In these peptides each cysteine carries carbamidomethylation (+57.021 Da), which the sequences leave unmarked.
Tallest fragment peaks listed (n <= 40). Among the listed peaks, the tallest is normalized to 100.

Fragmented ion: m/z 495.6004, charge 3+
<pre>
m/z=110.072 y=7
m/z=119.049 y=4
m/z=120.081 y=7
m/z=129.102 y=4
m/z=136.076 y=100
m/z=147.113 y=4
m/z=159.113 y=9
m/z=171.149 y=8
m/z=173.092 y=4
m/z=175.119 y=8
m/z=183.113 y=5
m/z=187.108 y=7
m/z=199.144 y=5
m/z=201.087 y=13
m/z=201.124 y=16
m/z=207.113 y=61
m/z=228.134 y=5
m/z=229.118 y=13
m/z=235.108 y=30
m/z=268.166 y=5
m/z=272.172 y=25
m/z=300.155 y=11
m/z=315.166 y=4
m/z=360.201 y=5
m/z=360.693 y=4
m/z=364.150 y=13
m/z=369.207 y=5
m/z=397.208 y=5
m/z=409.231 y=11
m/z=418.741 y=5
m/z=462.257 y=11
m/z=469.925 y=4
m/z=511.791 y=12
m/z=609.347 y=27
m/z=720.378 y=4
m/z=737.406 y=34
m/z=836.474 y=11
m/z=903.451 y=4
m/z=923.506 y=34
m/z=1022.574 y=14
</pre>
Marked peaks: 175.119 -> y1; 272.172 -> y2; 409.231 -> y3; 609.347 -> y5; 737.406 -> y6; 369.207 -> y6^2; 836.474 -> y7; 418.741 -> y7^2; 923.506 -> y8; 462.257 -> y8^2; 1022.574 -> y9; 511.791 -> y9^2; 235.108 -> b2; 364.150 -> b3; 720.378 -> y6-17; 360.201 -> y6-18^2; 360.693 -> y6-17^2; 207.113 -> a2; 159.113 -> int(VS-28); 171.149 -> int(VV-28); 173.092 -> int(AE-28); 183.113 -> int(LS-18); 187.108 -> int(VS); 199.144 -> int(VV); 201.087 -> int(AE); 201.124 -> int(LS); 228.134 -> int(VQ); 229.118 -> int(EV); 300.155 -> int(AEV); 315.166 -> int(SVQ); 110.072 -> H immonium; 136.076 -> Y immonium
Potential peptides: {"YAEVVSVQLSHPR": "99%"}
Molecular formula: C66H105N19O20; Theoretical neutral mass: 1483.7783 Da; Precursor mass error: +0.7 ppm; Matched intensity: 93%; Protein: Conserved hypothetical transmembrane protein (H16_B2538, Q0JY54); Residues: 52-64; Residues the ladder does not order: Y1-A2, L9-S10

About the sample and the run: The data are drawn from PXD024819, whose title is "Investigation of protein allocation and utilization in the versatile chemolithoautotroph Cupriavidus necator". The sample was sourced from Cupriavidus necator H16. The study asks how the chemolithoautotroph Cupriavidus necator H16 allocates its proteome across growth conditions. Cells were grown in chemostats limited by fructose, formate, succinate or ammonium, with the dilution (growth) rate raised stepwise from 0.05 to 0.25 per hour. Steady-state proteomes were quantified label-free and used to constrain a resource balance analysis model. Experimental condition: strain: H16 (DSM 428); genome: GCA_000009285.2; material: whole cells; setting: chemostat steady state; medium: minimal medium, ammonium limitation (fructose carbon source); dilution rate: 0.25 per hour. Peptides were produced with trypsin as the protease. Peptides were fragmented with HCD and the spectra were recorded on Q Exactive HF.